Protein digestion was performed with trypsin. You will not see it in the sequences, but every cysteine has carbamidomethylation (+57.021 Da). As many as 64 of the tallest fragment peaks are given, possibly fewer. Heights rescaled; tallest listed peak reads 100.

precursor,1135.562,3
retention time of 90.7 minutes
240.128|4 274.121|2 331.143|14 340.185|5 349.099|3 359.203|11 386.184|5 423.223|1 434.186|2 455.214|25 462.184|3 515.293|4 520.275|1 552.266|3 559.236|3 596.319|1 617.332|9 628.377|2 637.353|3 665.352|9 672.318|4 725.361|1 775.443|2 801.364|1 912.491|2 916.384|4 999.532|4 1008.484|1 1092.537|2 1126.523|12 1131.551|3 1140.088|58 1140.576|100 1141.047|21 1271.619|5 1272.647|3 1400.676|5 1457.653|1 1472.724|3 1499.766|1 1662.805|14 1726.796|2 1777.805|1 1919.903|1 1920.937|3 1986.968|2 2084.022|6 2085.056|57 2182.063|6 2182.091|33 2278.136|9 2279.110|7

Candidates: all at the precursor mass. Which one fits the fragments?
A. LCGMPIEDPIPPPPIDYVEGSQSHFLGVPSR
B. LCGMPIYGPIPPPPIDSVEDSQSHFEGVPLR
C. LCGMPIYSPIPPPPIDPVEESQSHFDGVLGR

Answer: A
Per candidate, the matched b and y ions number 21 for A, 5 for B and 5 for C.

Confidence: high, 99%
Assignments:
mz,ion
1140.088,y21 2+
2085.056,y19
2182.091,y20
455.214,internal PIED
1662.805,y15
331.143,b3
1126.523,b10
359.203,y3
617.332,internal PPPPID
665.352,internal PIEDPI
2279.110,y21
1400.676,y13
340.185,internal PIE
916.384,b8
672.318,b6
515.293,y5
999.532,y9
552.266,internal PIEDP
559.236,b5
462.184,b4
1131.551,y21-NH3 2+
349.099,internal CGM
274.121,b2
775.443,y7
912.491,y8
434.186,a4
628.377,y6
1986.968,b18-H2O
423.223,internal DPIP
1499.766,y14
520.275,internal PPPID
801.364,b7